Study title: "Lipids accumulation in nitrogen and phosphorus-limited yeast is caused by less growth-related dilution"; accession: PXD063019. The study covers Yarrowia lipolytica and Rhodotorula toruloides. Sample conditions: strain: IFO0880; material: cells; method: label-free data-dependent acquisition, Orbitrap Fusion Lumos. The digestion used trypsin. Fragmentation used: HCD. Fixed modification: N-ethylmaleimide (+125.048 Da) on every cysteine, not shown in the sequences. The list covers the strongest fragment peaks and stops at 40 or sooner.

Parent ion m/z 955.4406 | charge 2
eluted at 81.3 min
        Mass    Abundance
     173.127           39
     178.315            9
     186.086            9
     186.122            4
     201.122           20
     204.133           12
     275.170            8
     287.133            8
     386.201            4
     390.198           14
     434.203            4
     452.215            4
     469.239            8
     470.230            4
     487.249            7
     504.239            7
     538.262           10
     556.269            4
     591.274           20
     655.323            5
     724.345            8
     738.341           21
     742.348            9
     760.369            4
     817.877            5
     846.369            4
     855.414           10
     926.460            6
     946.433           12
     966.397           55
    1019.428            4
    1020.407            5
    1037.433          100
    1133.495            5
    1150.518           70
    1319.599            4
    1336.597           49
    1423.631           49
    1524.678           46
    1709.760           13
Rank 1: SIGQTSWLACFSNGEGK, 99%
Modifications: only the fixed ones
Chemical formula: C83H124N22O28S
Precursor error: -0.5 ppm
Matched intensity: 91%
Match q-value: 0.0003
Precursor neutral mass: 1908.867 Da
Peak labels: a2 = 173.127, int(GQ) = 186.086, y2-H2O = 186.122, b2 = 201.122, y2 = 204.133, int(GQT) = 287.133, b4 = 386.201, y4 = 390.198, b5-H2O = 469.239, b5-NH3 = 470.230, b5 = 487.249, y5 = 504.239, b6-H2O = 556.269, y6 = 591.274, y7 = 738.341, b7-H2O = 742.348, b7 = 760.369, y15-H2O^2 = 846.369, b9-H2O = 926.460, precursor-H2O^2 = 946.433, y8 = 966.397, y9-H2O = 1019.428, y9-NH3 = 1020.407, y9 = 1037.433, y10-NH3 = 1133.495, y10 = 1150.518, b11 = 1319.599, y11 = 1336.597, y12 = 1423.631, y13 = 1524.678, y15 = 1709.760